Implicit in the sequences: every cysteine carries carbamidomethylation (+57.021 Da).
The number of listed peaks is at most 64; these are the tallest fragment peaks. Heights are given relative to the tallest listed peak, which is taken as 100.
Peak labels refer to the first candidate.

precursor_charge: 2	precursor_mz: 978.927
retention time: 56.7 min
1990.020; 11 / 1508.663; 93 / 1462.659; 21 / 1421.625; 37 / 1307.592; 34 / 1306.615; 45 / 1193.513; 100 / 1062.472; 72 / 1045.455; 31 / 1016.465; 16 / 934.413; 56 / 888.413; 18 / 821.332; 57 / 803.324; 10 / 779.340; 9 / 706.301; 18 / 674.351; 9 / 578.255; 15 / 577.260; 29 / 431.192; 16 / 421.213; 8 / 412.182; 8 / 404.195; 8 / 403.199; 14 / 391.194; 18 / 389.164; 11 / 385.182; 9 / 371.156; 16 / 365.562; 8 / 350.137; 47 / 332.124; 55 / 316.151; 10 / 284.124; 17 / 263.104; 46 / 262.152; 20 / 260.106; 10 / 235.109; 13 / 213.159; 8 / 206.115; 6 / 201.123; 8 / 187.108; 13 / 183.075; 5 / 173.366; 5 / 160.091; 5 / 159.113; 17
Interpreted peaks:
int SV-CO: 159.11
int SV: 187.11
a_2: 235.11
int MQ: 260.11
y_2: 262.15
b_2: 263.10
int SDL: 316.15
b_3-H2O: 332.12
b_3: 350.14
y_3: 391.19
b_4-H2O: 431.19
y_5: 577.26
y_6: 706.30
y_7-H2O: 803.32
y_7: 821.33
y_8: 934.41
y_9-NH3: 1045.46
y_9: 1062.47
y_10: 1193.51
y_12: 1421.63
y_13: 1508.66
Possible sequences:
- FDSVSDLMQLS[Formyl]EGEESR (very likely)
Modified residues: formylation on S11
Formula: C80H125N21O34S
Calculated monoisotopic mass: 1955.8419 Da
Matched intensity: 71%
Bond coverage: 12 of 16
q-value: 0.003
Measured neutral mass: 1955.839 Da

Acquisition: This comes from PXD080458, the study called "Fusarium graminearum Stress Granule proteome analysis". The sample was prepared from Fusarium graminearum. Recorded for this sample: extract: stress granule-enriched fraction. Enzyme: trypsin. Source instrument: Q Exactive.